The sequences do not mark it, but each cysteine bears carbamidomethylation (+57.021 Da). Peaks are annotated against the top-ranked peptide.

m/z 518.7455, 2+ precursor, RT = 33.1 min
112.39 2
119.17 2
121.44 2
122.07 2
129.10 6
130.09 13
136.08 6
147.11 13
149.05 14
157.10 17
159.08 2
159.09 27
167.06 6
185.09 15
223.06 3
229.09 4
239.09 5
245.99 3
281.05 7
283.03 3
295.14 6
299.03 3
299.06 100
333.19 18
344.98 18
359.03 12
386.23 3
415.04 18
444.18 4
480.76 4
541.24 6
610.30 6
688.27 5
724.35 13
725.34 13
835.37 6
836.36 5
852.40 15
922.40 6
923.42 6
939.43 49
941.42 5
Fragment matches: 147.11 [y1 +K] | 333.19 [y2 +W] | 610.30 [y4 +NY] | 724.35 [y5 +N] | 852.40 [y6 +Q] | 939.43 [y7 +S] | 185.09 [b2 +PS] | 541.24 [b5 +QNN] | 129.10 [y1-H2O] | 130.09 [y1-NH3] | 835.37 [y6-NH3] | 922.40 [y7-NH3] | 295.14 [b3-H2O] | 157.10 [a2] | 229.09 [NN internal] | 136.08 [Imm-Y] | 159.09 [Imm-W]
Candidate peptides:
- PSQNNYWK (secure, 99%)
PTMs: none | Molecular formula: C47H65N13O14 | Calculated monoisotopic mass: 1035.4774 Da | Error: -0.9 ppm | Explained intensity: 48% | Neutral mass: 1035.476 Da | Stretches of unproven order: none

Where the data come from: This sample is of Homo sapiens origin. Spectra were acquired by HCD fragmentation.